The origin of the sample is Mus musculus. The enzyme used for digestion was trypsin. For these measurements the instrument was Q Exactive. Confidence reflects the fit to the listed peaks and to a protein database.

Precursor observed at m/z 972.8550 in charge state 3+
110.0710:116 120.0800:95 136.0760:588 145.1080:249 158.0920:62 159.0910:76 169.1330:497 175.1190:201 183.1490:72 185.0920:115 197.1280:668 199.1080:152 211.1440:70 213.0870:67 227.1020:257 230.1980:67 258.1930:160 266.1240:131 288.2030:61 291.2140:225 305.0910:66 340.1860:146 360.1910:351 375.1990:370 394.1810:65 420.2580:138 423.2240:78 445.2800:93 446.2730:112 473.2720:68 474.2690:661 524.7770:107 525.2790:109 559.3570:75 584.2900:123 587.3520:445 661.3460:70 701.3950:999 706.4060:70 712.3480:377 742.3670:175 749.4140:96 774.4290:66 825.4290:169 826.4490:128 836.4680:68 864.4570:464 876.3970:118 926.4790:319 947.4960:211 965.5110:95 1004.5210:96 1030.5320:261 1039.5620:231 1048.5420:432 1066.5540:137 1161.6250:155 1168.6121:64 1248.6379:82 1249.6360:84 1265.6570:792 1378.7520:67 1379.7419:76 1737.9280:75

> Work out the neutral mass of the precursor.
Applying (m/z − 1.00728) × 3 yields 2915.543 Da.

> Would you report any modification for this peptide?
Yes: an iTRAQ 4-plex tag on the N-terminus.

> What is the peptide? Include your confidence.
[iTRAQ4plex]-TEVLNYTTIPVYLPEITIGAHQGSR - 99%

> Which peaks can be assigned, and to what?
{"b5": 701.3950, "y12": 1265.6570, "int PV": 197.1280, "b3": 474.2690, "Y immonium": 136.0760, "int PV-CO": 169.1330, "b6": 864.4570, "b4": 587.3520, "b8-H2O": 1048.5420, "y7": 712.3480, "b2": 375.1990, "int PVY": 360.1910, "y9": 926.4790, "int PE": 227.1020, "intact tag": 145.1080, "y10": 1039.5620, "b7-H2O": 947.4960, "y1": 175.1190, "y8": 825.4290, "b9-H2O": 1161.6250, "int PE-CO": 199.1080, "int LPE": 340.1860, "b8": 1066.5540, "int HQ": 266.1240, "y5": 584.2900, "H immonium": 110.0710, "a3": 446.2730, "b7": 965.5110, "y12-NH3 M+1": 1249.6360, "y12-NH3": 1248.6379, "y16": 1737.9280, "a4": 559.3570, "int IP-CO": 183.1490, "int IP": 211.1440, "a6": 836.4680, "int IPVY": 473.2720, "y13": 1378.7520, "int GAHQ": 394.1810, "y11": 1168.6121, "y1-NH3": 158.0920}

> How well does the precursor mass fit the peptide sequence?
Since the calculated m/z is 972.8578, the error works out to -2.8 ppm.

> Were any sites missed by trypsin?
The peptide contains none.

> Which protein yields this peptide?
NADH dehydrogenase [ubiquinone] 1 alpha subcomplex subunit 10, mitochondrial (Ndufa10, Q99LC3), residues 302 to 326.